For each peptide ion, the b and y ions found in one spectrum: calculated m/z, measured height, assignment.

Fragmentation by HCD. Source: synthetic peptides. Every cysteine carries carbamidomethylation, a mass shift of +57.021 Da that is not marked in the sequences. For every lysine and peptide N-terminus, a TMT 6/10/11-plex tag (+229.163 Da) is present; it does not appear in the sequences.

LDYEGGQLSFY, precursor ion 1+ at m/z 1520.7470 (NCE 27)
343.254 90 b1
458.281 400 b2
621.345 180 b3
750.387 619 b4
807.409 220 b5
864.430 230 b6
992.489 919 b7
1063.473 30 y9
1105.573 999 b8
1178.500 20 y10
1192.605 779 b9
1339.673 609 b10

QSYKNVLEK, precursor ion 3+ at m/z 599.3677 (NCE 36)
358.229 420 b1
376.276 999 y1
445.261 170 b2
483.295 200 b4++
505.318 440 y2
540.316 559 b5++
589.850 569 b6++
594.889 170 y6++
608.324 120 b3
618.402 609 y3
646.392 350 b7++
676.421 190 y7++
710.914 390 b8++
717.471 210 y4
719.937 759 y8++
831.514 270 y5
1079.625 50 b5

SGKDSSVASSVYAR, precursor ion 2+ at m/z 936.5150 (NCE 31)
175.119 400 y1
317.202 80 b1
374.224 40 b2
409.219 70 y3
508.288 50 y4
595.843 50 b8++
639.359 50 b9++
682.352 90 y6
682.875 130 b10++
731.482 90 b3
732.409 190 b11++
753.389 80 y7
778.418 160 y13++
813.941 200 b12++
846.509 899 b4
849.459 210 b13++
852.457 60 y8
939.489 70 y9
1020.573 50 b6
1026.521 999 y10
1119.641 90 b7
1141.548 170 y11
1190.678 50 b8
1463.811 60 b11
1626.874 70 b12
1697.911 170 b13

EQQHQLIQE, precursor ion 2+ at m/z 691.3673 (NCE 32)
276.119 60 y2
359.213 20 b1
376.698 130 b4++
389.203 30 y3
440.727 999 b5++
487.271 30 b2
497.269 689 b6++
553.811 210 b7++
615.330 150 b3
617.841 120 b8++
752.389 250 b4
880.447 160 b5
993.531 150 b6
1106.616 90 b7

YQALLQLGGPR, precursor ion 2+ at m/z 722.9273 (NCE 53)
175.119 240 y1
250.153 20 y5++
272.172 120 y2
329.193 70 y3
386.215 100 y4
393.234 639 b1
499.299 60 y5
521.292 999 b2
592.329 839 b3
627.357 30 y6
705.413 320 b4
740.441 20 y7
818.497 50 b5
924.562 10 y9